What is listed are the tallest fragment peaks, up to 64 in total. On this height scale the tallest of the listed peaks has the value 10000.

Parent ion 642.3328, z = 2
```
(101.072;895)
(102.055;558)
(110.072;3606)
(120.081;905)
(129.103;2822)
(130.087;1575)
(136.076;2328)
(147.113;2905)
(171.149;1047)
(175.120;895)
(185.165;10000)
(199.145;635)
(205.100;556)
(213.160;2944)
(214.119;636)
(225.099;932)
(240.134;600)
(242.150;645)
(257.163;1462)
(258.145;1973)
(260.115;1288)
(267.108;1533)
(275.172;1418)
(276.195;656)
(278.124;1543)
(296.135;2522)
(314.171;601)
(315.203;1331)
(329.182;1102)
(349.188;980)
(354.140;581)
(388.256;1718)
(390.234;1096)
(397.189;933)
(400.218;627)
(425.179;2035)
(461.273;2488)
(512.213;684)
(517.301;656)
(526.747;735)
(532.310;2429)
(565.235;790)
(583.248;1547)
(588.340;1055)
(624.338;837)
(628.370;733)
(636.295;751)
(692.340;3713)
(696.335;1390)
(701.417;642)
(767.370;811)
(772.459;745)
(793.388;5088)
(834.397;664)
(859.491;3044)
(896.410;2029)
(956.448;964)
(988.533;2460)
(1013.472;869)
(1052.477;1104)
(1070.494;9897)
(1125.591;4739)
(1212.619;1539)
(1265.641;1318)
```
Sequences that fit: {"ASHESAIAELQK": "99%"}
Elemental formula: C54H90N16O20
Monoisotopic mass: 1282.6517 Da
Mass error: -0.5 ppm
Explained intensity: 43%
Backbone bonds with an ion: 11 of 11
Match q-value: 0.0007
From protein: Uncharacterized protein (SMACR_03465, A0A8S8ZXP4)
Protein positions: 488-499
Organism: Sordaria macrospora
Neutral mass: 1282.651 Da
Residues the ladder does not order: none
Fragment assignments:
ion	m/z
y1	147.113
y2	275.172
y3	388.256
y4	517.301
y5	588.340
y6	701.417
y7	772.459
y8	859.491
y9	988.533
y10	1125.591
y11	1212.619
b3	296.135
b4	425.179
b5	512.213
b6	583.248
b7	696.335
b8	767.370
b9	896.410
y1-H2O	129.103
y1-NH3	130.087
y2-H2O	257.163
y2-NH3	258.145
b3-H2O	278.124
b6-H2O	565.235
int IAE	314.171
int SHE	354.140
immonium Q	101.072
immonium E	102.055
immonium H	110.072

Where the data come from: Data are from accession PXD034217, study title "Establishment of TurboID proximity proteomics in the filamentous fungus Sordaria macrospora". The sample analysed here came from Sordaria macrospora. The protein sample was treated with trypsin for digestion. Spectra from Q Exactive HF. Processing: isotope clusters collapsed and converted to charge 1; other peaks left as measured.